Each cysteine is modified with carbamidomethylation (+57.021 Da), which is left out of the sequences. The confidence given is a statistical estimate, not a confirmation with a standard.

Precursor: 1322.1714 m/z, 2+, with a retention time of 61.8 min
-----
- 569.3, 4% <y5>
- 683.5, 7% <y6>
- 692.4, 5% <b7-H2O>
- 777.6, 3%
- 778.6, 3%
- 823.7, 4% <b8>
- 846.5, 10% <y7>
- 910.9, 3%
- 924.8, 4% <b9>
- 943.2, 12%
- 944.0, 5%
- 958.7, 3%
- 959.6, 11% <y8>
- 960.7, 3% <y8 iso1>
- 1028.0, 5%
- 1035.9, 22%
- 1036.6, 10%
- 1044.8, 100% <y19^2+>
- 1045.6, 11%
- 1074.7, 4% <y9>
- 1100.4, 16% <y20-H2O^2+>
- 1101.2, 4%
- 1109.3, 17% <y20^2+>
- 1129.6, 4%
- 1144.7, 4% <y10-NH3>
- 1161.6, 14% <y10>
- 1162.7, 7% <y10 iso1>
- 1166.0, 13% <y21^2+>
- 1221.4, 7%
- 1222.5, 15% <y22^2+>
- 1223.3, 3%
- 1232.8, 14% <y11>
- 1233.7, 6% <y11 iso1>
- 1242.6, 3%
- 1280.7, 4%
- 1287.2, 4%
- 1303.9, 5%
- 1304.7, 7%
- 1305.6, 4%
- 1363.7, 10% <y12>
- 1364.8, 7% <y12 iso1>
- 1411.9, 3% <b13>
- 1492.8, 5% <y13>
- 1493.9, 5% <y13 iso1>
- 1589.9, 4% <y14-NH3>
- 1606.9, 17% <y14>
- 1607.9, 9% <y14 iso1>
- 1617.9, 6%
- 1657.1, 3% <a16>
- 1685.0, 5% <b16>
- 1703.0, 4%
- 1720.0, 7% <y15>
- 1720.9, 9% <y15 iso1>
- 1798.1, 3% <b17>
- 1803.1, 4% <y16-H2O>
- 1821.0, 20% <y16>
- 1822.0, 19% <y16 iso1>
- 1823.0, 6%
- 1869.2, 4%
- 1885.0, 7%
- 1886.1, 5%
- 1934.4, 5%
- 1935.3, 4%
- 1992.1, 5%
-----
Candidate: SIIIEPGITLNEMASDIYNHIDGK 0.99
Modified residues: none; Molecular formula: C116H187N29O39S; Monoisotopic mass: 2642.3262 Da; Precursor error: +0.8 ppm; Matched intensity: 69%; Protein: Uncharacterized protein YxbA (yxbA, P46325); Protein positions: 22-45; Protein's organism: Bacillus subtilis

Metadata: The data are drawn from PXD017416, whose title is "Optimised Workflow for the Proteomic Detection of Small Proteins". The specimen is from Bacillus subtilis subsp. subtilis str. 168. Sample conditions: strain: 168 trp+; material: cells (intracellular proteins); extract: Lys-C digest; method: LTQ Orbitrap Elite, CID. Precursor fragmentation: CID. MS2 resolution: low (0.5 m/z tolerance).